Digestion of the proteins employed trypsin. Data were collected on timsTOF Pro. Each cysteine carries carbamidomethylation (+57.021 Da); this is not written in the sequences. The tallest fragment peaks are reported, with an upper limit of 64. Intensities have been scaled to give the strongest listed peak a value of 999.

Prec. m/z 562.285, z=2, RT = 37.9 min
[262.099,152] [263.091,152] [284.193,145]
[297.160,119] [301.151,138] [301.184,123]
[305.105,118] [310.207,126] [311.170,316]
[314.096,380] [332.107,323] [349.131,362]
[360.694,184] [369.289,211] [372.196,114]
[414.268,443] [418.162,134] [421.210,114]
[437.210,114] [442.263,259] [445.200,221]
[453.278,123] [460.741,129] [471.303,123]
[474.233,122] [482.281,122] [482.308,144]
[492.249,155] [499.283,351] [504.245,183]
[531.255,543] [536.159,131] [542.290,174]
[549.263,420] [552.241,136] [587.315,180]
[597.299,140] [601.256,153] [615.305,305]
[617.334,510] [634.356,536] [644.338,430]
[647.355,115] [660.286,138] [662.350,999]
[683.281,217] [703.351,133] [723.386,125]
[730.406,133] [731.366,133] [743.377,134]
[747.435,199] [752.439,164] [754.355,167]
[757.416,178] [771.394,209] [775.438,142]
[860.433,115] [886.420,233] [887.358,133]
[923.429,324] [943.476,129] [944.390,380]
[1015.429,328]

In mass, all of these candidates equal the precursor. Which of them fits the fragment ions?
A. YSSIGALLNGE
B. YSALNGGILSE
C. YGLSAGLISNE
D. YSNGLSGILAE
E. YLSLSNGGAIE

C; YGLSAGLISNE. Matched b and y ions stand at 0 for A, 1 for B, 8 for C, 0 for D and 0 for E.

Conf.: 99%
Peak assignments: y_2 at 262.099, y_3-NH3 at 332.107, y_3 at 349.131, b_4 at 421.210, y_4-NH3 at 445.200, b_5-H2O at 474.233, b_5 at 492.249, b_6-H2O at 531.255, b_6 at 549.263, y_6-NH3 at 615.305, a_7 at 634.356, b_7-H2O at 644.338, b_7 at 662.350, y_7 at 703.351, a_8 at 747.435, b_8-H2O at 757.416, b_8 at 775.438, y_10-NH3 at 943.476